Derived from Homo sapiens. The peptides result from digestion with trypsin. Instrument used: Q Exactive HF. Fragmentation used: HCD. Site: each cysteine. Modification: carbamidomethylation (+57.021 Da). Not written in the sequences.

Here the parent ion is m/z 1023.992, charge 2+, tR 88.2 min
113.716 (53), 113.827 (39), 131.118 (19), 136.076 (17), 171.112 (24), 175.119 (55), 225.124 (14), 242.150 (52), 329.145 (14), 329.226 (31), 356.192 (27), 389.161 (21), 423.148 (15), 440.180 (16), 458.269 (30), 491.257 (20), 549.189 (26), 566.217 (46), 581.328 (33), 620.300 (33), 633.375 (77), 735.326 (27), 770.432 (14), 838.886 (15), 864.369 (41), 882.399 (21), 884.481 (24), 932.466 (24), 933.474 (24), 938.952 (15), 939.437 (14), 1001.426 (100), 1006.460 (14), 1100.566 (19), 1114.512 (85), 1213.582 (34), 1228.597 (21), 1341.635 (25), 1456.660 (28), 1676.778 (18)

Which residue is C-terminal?
Arginine (R)

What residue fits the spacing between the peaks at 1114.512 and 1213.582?
Spacing 99.070 -> valine (V), residue mass 99.068.

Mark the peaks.
y1 +R at 175.119 | y4 +TTN at 491.257 | y5 +E at 620.300 | y6 +D at 735.326 | y7 +E at 864.369 | y8 +H at 1001.426 | y9 +L at 1114.512 | y10 +V at 1213.582 | y11 +Q at 1341.635 | y12 +D at 1456.660 | y14^2 +GY at 838.886 | y15^2 +S at 882.399 | b2 +VA at 171.112 | b9 at 933.474 | internal-SGYD at 423.148 | immonium Y at 136.076

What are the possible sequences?
VALSGYDQVLHEDETTNR
Reliability: 0.99
Lower-ranked matches: none

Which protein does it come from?
Guanine nucleotide-binding protein G(o) subunit alpha (GNAO1, P09471), residues 226 to 243.

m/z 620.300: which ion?
At m/z 620.300 the ion is y5, which denotes the last 5 residues (ETTNR), charge 1+.